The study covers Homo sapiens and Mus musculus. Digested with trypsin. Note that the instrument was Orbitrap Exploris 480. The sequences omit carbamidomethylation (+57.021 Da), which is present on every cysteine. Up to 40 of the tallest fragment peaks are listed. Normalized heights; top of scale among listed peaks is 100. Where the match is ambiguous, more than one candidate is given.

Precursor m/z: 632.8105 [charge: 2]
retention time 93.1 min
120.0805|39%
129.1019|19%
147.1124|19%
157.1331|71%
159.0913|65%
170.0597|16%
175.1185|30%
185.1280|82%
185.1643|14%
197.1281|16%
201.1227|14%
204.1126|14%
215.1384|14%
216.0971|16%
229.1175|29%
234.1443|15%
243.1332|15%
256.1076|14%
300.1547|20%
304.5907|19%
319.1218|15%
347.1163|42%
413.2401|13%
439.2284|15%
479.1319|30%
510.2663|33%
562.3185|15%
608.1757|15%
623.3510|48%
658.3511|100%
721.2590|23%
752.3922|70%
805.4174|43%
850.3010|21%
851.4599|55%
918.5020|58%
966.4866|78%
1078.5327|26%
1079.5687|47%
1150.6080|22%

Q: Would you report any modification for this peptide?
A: The answer is no.

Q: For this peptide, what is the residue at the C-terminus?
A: R, that is, arginine.

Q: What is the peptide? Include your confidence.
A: WCLFPTSTPR, secure, 99%

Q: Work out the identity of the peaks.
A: {"immonium F": 120.0805, "immonium W": 159.0913, "y1+": 175.1185, "a2+": 319.1218, "b2+": 347.1163, "y6+": 658.3511, "y7+": 805.4174, "y8+": 918.5020, "y9+": 1078.5327}
Probably mixed in: LALDVEIATYR, charge 2, m/z 632.35; its peaks: b2+ 185.1280, b4+ 413.2401, y3+ 439.2284, y4+ 510.2663, y5+ 623.3510, y6+ 752.3922, y7+ 851.4599, y8+ 966.4866, y9+ 1079.5687, y10+ 1150.6080